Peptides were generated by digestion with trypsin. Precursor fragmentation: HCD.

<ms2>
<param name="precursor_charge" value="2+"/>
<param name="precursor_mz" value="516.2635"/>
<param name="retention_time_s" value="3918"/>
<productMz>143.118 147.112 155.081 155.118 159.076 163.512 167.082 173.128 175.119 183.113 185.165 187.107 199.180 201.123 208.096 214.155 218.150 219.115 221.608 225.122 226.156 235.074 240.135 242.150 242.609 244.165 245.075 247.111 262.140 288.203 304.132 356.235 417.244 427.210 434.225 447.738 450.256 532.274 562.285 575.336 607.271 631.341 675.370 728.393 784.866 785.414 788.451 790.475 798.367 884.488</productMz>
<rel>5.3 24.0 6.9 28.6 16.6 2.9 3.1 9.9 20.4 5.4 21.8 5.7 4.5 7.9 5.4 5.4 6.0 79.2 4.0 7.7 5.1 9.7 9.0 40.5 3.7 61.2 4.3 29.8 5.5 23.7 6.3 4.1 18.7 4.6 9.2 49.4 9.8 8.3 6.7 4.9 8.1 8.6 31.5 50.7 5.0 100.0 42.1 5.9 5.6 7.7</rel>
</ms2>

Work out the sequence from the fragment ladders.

Neutral mass 1030.512 Da (precursor m/z 516.2635, 2+).

y series, reading in from the C-terminus, initial value water plus a proton (19.018):
y1 175.119: +156.101 = R
y2 288.203: +113.084 = L/I
y3 417.244: +129.041 = E
y4 532.274: +115.030 = D
y5 631.341: +99.067 = V
y6 728.393: +97.052 = P
y7 785.414: +57.021 = G
y8 884.488: +99.074 = V
Last y ion to MH+: 147.03 = M(+15.99)

Here is the b series, read from the N-terminus and starting from a proton (1.007):
b2 247.111: +246.104 = possibly M(+15.99) + V
b3 304.132: +57.021 = G

With a calculated mass of 1030.512 Da, M[+15.9949]VGPVDEIR is the matched peptide. These steps cannot tell L from I.

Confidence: firm
Ions assigned:
785.41  y7
219.12  a2
728.39  y6
247.11  b2
288.20  y2
175.12  y1
417.24  y3
240.14  b3-CH4SO
631.34  y5
532.27  y4
884.49  y8
155.08  int GP
304.13  b3
183.11  b2-CH4SO
245.08  int DE
Probably co-isolated: IQILQSEAK (2+, m/z 515.30): y1 147.11, y2 218.15, b2 242.15, y4 434.23, y5 562.29, y6 675.37, y7 788.45